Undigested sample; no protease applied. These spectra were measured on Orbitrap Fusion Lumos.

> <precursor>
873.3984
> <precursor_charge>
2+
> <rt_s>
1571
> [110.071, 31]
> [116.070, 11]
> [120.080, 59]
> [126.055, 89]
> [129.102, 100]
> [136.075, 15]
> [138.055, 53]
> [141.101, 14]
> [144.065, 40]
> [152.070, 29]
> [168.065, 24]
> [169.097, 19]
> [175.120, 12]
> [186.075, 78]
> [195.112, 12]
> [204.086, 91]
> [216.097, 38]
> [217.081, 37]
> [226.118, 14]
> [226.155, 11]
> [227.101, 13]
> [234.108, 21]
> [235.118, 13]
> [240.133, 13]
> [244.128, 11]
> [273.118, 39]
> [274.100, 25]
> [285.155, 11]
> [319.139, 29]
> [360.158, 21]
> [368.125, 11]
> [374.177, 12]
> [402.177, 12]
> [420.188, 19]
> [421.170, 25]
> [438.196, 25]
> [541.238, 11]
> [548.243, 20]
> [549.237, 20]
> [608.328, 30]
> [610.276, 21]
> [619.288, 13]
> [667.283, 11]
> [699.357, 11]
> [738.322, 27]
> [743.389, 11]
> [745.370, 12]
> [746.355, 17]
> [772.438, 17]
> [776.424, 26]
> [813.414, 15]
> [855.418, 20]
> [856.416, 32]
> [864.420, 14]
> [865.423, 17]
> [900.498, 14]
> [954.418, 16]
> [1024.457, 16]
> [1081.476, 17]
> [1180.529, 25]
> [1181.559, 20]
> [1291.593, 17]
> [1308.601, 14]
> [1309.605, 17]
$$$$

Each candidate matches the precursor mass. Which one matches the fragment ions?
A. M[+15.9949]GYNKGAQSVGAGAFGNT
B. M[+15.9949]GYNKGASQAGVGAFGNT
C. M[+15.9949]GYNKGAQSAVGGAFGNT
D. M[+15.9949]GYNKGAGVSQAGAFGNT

(B)
Match counts for b and y ions: 9 for A, 12 for B, 10 for C and 9 for D.

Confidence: 0.99
Peak assignments: 120.080 immonium F | 273.118 y3-H2O | 216.097 y2-H2O | 217.081 y2-NH3 | 319.139 internal-FGN | 738.322 b7 | 421.170 y4-NH3 | 274.100 y3-NH3 | 438.196 y4 | 1180.529 b12 | 610.276 b5 | 234.108 y2 | 549.237 y6-NH3 | 548.243 y6-H2O | 420.188 y4-H2O | 1309.605 b14 isotope | 1081.476 b11 | 1291.593 b14-NH3 | 1024.457 b10 | 136.075 immonium Y | 1308.601 b14 | 619.288 b13++ | 667.283 b6 | 285.155 internal-AGVG | 368.125 b3 | 541.238 b11++